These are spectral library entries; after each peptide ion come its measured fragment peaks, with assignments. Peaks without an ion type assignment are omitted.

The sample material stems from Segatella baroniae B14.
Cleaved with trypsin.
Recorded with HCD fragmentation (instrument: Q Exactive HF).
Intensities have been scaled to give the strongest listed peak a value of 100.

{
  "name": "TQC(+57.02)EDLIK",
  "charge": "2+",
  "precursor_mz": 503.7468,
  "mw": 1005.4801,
  "peakList": [[74.061, 98, "a1"], [84.045, 29, "immonium E-H2O"], [84.081, 44, "immonium K-NH3"], [86.097, 49, "immonium L/I"], [101.071, 14, "immonium Q"], [129.102, 51, "y1-H2O"], [130.086, 36, "y1-NH3"], [133.043, 13, "immonium C(cam)"], [147.113, 81, "y1"], [212.103, 18, "b2-H2O"], [213.087, 22, "b2-NH3"], [230.114, 57, "b2"], [260.197, 31, "y2"], [373.281, 22, "y3"], [405.107, 67, "internal-C(+57.02)ED"], [444.218, 32, "y7-H2O 2+"], [488.309, 22, "y4"], [518.192, 44, "internal-C(+57.02)EDL"], [617.351, 23, "y5"], [777.381, 100, "y6"], [888.415, 17, "y7-NH3"]]
}
Chance of being right: 99%

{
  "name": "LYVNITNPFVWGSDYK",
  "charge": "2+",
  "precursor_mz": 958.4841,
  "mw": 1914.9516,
  "peakList": [[136.076, 44, "immonium Y"], [147.113, 8, "y1"], [200.139, 12, "internal-NI-CO"], [214.119, 13, "internal-VN"], [228.134, 9, "internal-NI"], [245.129, 9, "internal-PF"], [249.160, 48, "a2"], [263.140, 8, "internal-YV"], [277.154, 53, "b2"], [310.176, 14, "y2"], [327.203, 10, "internal-VNI"], [376.222, 12, "b3"], [377.182, 9, "internal-YVN"], [490.266, 22, "b4"], [569.257, 42, "y5"], [737.329, 9, "y6-H2O"], [755.334, 66, "y6"], [854.400, 23, "y7"], [1098.524, 100, "y9"], [1212.565, 36, "y10"], [1313.621, 72, "y11"], [1540.743, 25, "y13"]]
}
Chance of being right: 99%